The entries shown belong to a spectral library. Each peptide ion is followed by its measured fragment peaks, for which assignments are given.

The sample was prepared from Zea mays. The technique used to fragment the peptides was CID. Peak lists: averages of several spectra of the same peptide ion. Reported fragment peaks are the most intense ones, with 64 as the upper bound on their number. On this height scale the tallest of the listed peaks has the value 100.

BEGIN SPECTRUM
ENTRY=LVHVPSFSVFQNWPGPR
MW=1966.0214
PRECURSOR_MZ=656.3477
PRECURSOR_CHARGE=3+
ProductMz	height	Annotation
350.21	21	b3
426.24	100	y4
449.28	47	b4
492.73	22	y8-NH3²⁺
501.24	23	y8²⁺
612.31	47	y5
651.00	19
726.36	98	y6
771.39	20	b13²⁺
837.39	30	y7-NH3
849.45	40	b8-H2O
854.42	84	y7
867.46	53	b8
868.46	27	b8+i
949.52	15
966.53	65	b9
984.46	17	y8-NH3
1001.48	53	y8
1113.59	20	b10
END SPECTRUM
Reliability: almost certain

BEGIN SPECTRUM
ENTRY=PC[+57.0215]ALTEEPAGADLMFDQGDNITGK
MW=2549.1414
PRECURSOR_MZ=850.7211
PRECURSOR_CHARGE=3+
ProductMz	height	Annotation
305.18	17	y3
412.17	62	int PAGAD
504.72	16
525.26	24	int PAGADL
532.29	19
543.25	15	b5
663.30	23
672.29	49	b6
688.83	11
704.34	89	y7
758.29	15
802.33	59
815.38	17	y8-NH3
830.39	22
832.40	38	y8
842.90	11
852.43	27
852.90	63
853.38	40
875.40	42	y17²⁺
918.39	16
930.44	19
947.42	100	y9
948.44	35	y9+i
969.43	48	b9
970.42	21	b9+i
1094.50	85	y10
1097.49	26	b11
1212.50	78	b12
END SPECTRUM
Reliability: almost certain

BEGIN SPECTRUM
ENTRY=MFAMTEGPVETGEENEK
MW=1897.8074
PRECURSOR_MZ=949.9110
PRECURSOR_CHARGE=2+
ProductMz	height	Annotation
350.15	79	b3
453.19	19	a4
481.18	35	b4
519.23	21	y4
562.22	23
564.22	32	b5-H2O
580.24	21
582.23	44	b5
683.28	17	a6
693.26	45	b6-H2O
705.29	44	y6
711.27	71	b6
750.28	21	b7-H2O
768.29	57	b7
775.33	29	y14²⁺
806.34	62	y7
810.85	39	y15²⁺
935.38	55	y8
940.89	46	precursor-H2O²⁺
952.45	44
964.41	24	b9
1093.46	18	b10
1131.50	68	y10
1188.52	100	y11
1317.56	34	y12
1418.61	28	y13
END SPECTRUM
Reliability: almost certain

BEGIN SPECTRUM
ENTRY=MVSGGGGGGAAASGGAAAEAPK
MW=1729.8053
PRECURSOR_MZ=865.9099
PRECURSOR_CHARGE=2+
ProductMz	height	Annotation
244.16	17	y2
315.20	23	y3
489.20	15	b6
515.27	22	y5
546.22	16	b7
572.23	16
586.31	19	y6
603.25	21	b8
660.27	23	b9
707.33	31	y19²⁺
714.37	18	y8
731.30	52	b10
750.84	100	y20²⁺
771.39	49	y9
802.34	44	b11
856.89	35	precursor-H2O²⁺
858.42	84	y10
873.38	37	b12
929.45	72	y11
960.41	19	b13
1000.49	57	y12
1071.53	18	y13
1128.55	18	y14
1185.57	14	y15
1242.59	12	y16
END SPECTRUM
Reliability: almost certain

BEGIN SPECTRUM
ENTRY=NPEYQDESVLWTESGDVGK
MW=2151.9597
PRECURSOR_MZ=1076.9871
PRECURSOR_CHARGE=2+
ProductMz	height	Annotation
341.14	2	b3
487.18	1	b4-NH3
504.20	2	b4
562.28	3	y6
632.26	1	b5
633.25	2	int PEYQD
691.31	1	y7
737.45	2
747.29	3	b6
792.36	5	y8
876.32	2	b7
877.33	1	b7+i
958.43	11
978.44	5	y9
1014.97	2
1019.95	2	y18²⁺
1020.46	3	y18²⁺+i
1045.41	1	b9-NH3
1062.42	2	b9
1067.98	1	precursor-H2O²⁺
1068.45	1	precursor-NH3²⁺
1068.97	4
1079.02	100
1092.52	3
1175.52	2	b10
1176.49	1
1277.61	1	y12
1361.58	1	b11
END SPECTRUM
Reliability: almost certain